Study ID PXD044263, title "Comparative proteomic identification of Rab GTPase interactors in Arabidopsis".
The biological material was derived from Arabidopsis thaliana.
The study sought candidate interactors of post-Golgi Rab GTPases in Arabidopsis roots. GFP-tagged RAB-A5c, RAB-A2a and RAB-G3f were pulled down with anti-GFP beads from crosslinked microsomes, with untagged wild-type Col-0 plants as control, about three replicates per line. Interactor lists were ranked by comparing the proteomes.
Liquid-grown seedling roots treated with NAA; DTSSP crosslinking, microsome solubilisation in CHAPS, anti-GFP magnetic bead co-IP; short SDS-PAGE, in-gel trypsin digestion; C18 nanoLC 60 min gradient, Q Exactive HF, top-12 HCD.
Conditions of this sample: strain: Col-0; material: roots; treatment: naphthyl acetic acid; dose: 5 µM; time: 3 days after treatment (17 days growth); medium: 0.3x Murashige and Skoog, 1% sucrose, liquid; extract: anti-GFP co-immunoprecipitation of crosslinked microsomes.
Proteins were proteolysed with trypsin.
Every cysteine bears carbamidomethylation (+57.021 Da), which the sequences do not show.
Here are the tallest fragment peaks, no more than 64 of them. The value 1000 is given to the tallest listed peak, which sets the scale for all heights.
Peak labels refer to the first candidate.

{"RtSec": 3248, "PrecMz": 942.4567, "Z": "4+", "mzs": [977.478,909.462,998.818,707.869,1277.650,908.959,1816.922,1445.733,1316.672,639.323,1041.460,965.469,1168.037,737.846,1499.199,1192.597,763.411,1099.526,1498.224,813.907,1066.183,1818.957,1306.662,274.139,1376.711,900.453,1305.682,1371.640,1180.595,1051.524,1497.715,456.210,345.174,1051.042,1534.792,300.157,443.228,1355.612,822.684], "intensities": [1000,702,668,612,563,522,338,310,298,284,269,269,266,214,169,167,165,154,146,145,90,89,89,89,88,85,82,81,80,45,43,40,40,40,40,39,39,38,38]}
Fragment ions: 443.228 y12³⁺; 707.869 y13²⁺; 813.907 y15²⁺; 977.478 y18²⁺; 1099.526 y20²⁺; 1168.037 y21²⁺; 1497.715 y27²⁺; 998.818 y27³⁺; 274.139 b3; 345.174 b4; 456.210 b5-H2O; 300.157 int(VAE); 1498.224 y27²⁺ 13C
Candidates:
  SSVAEVTVPSSPYKHEDPTEPDSREEESPALGAIR: 0.90
PTMs: none; Elemental formula: C160H252N44O61; Calculated monoisotopic mass: 3765.7970 Da; Cleavages seen: 9 of 34; Precursor neutral mass: 3765.798 Da; Residues the ladder does not order: S1-V3, E5-V8, P9-K14, E16-D17, P18-E20, P21-D22, R24-R35